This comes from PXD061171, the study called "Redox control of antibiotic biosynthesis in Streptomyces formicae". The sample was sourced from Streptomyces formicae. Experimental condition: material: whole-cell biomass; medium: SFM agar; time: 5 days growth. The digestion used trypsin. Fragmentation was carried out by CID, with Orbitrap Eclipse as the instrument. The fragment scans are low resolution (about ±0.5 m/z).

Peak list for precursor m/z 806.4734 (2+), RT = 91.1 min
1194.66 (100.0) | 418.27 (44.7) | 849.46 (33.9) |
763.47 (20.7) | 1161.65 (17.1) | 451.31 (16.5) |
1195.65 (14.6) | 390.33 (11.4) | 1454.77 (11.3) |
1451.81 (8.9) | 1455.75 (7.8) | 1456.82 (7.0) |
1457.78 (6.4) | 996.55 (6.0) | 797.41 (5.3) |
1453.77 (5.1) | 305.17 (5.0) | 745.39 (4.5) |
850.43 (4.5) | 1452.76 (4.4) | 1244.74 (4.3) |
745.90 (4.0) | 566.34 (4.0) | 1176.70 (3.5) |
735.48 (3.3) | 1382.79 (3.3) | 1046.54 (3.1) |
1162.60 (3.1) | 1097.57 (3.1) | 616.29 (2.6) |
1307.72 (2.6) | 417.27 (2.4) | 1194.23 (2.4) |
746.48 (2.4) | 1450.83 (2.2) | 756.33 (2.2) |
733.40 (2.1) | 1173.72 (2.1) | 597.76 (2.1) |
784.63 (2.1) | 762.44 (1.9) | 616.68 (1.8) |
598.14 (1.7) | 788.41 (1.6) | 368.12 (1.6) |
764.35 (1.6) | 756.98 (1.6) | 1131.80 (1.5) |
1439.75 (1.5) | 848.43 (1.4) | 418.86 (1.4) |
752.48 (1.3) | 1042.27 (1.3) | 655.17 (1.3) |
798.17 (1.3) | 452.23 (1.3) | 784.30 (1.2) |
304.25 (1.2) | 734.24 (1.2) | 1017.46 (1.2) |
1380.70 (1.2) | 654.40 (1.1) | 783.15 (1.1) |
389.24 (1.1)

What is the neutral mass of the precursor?
1610.932 Da, i.e. (m/z − 1.00728) × 2.

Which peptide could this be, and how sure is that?
(+304.21)-LPTFPWDK(+304.21) 99%

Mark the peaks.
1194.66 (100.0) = y(7) | 418.27 (44.7) = b(1) | 849.46 (33.9) = y(4) |
763.47 (20.7) = b(4) | 1161.65 (17.1) = b(7) | 451.31 (16.5) = y(1) |
1195.65 (14.6) = y(7) iso1 | 390.33 (11.4) = a(1) | 1454.77 (11.3) = ? |
1451.81 (8.9) = ? | 1455.75 (7.8) = ? | 1456.82 (7.0) = ? |
1457.78 (6.4) = ? | 996.55 (6.0) = y(5) | 797.41 (5.3) = precursor-H2O++ |
1453.77 (5.1) = ? | 305.17 (5.0) = ? | 745.39 (4.5) = b(4)-H2O |
850.43 (4.5) = y(4) iso1 | 1452.76 (4.4) = ? | 1244.74 (4.3) = ? |
745.90 (4.0) = ? | 566.34 (4.0) = y(2) | 1176.70 (3.5) = y(7)-H2O |
735.48 (3.3) = ? | 1382.79 (3.3) = ? | 1046.54 (3.1) = b(6) |
1162.60 (3.1) = b(7) iso1 | 1097.57 (3.1) = y(6) | 616.29 (2.6) = b(3) |
1307.72 (2.6) = ? | 417.27 (2.4) = ? | 1194.23 (2.4) = ? |
746.48 (2.4) = ? | 1450.83 (2.2) = ? | 756.33 (2.2) = ? |
733.40 (2.1) = ? | 1173.72 (2.1) = ? | 597.76 (2.1) = y(7)++ |
784.63 (2.1) = ? | 762.44 (1.9) = ? | 616.68 (1.8) = ? |
598.14 (1.7) = ? | 788.41 (1.6) = ? | 368.12 (1.6) = ? |
764.35 (1.6) = b(4) iso1 | 756.98 (1.6) = ? | 1131.80 (1.5) = ? |
1439.75 (1.5) = ? | 848.43 (1.4) = ? | 418.86 (1.4) = ? |
752.48 (1.3) = ? | 1042.27 (1.3) = ? | 655.17 (1.3) = ? |
798.17 (1.3) = ? | 452.23 (1.3) = y(1) iso1 | 784.30 (1.2) = ? |
304.25 (1.2) = ? | 734.24 (1.2) = ? | 1017.46 (1.2) = ? |
1380.70 (1.2) = ? | 654.40 (1.1) = ? | 783.15 (1.1) = ? |
389.24 (1.1) = ?

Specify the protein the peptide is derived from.
N-succinyl-L,L-diaminopimelate aminotransferase alternative (KY5_5242, A0A291QEM9), residues 8 to 15.

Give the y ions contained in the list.
y1, y2, y4, y5, y6 and y7.

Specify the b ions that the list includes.
b1, b3, b4, b6 and b7.

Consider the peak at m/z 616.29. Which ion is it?
The m/z 616.29 peak is b(3), meaning the first 3 residues (LPT), charge 1+.